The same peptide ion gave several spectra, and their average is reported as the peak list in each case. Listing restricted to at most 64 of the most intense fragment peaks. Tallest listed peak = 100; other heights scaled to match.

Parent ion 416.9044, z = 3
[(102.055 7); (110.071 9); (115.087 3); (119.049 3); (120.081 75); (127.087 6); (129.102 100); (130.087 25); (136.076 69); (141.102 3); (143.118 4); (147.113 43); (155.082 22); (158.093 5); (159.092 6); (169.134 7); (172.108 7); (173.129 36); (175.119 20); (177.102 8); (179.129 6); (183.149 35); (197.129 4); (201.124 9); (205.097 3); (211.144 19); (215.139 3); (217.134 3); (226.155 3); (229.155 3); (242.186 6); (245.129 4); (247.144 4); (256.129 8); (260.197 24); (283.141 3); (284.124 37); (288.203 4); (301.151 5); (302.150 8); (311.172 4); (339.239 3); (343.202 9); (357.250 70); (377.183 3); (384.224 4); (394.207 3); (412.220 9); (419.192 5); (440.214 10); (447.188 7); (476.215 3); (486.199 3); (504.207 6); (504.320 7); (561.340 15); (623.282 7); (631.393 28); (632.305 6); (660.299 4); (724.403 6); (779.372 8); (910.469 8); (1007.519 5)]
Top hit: IKPGEYGFPLK
Probability correct: 0.99
Elemental formula: C61H93N13O15 | Calculated mass: 1247.6914 Da | Share of listed intensity explained: 73% | Cleavages seen: 8 of 10 | From protein: Aldehyde dehydrogenase B (aldB, P37685) | Order not fixed by the main ion series: I1-K2, G4-E5
Assigned peaks:
[(102.055 7) [imm(E)]; (110.071 9) [?]; (115.087 3) [?]; (119.049 3) [?]; (120.081 75) [imm(F)]; (127.087 6) [PG-CO internal]; (129.102 100) [y1-H2O]; (130.087 25) [y1-NH3]; (136.076 69) [imm(Y)]; (141.102 3) [?]; (143.118 4) [?]; (147.113 43) [y1]; (155.082 22) [PG internal]; (158.093 5) [?]; (159.092 6) [?]; (169.134 7) [?]; (172.108 7) [?]; (173.129 36) [?]; (175.119 20) [?]; (177.102 8) [GF-CO internal]; (179.129 6) [y3^2]; (183.149 35) [PL-CO internal]; (197.129 4) [?]; (201.124 9) [?]; (205.097 3) [GF internal]; (211.144 19) [PL internal]; (215.139 3) [?]; (217.134 3) [FP-CO internal]; (226.155 3) [KP internal]; (229.155 3) [?]; (242.186 6) [b2]; (245.129 4) [FP internal]; (247.144 4) [?]; (256.129 8) [?]; (260.197 24) [y2]; (283.141 3) [?]; (284.124 37) [PGE internal]; (288.203 4) [?]; (301.151 5) [?]; (302.150 8) [GFP internal]; (311.172 4) [?]; (339.239 3) [b3]; (343.202 9) [?]; (357.250 70) [y3]; (377.183 3) [?]; (384.224 4) [?]; (394.207 3) [?]; (412.220 9) [KPGE internal]; (419.192 5) [?]; (440.214 10) [?]; (447.188 7) [PGEY internal]; (476.215 3) [?]; (486.199 3) [?]; (504.207 6) [PGEYG internal]; (504.320 7) [y4]; (561.340 15) [y5]; (623.282 7) [?]; (631.393 28) [?]; (632.305 6) [?]; (660.299 4) [?]; (724.403 6) [y6]; (779.372 8) [?]; (910.469 8) [y8]; (1007.519 5) [y9]]

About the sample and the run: Species: Escherichia coli. For these spectra the fragmentation method was HCD.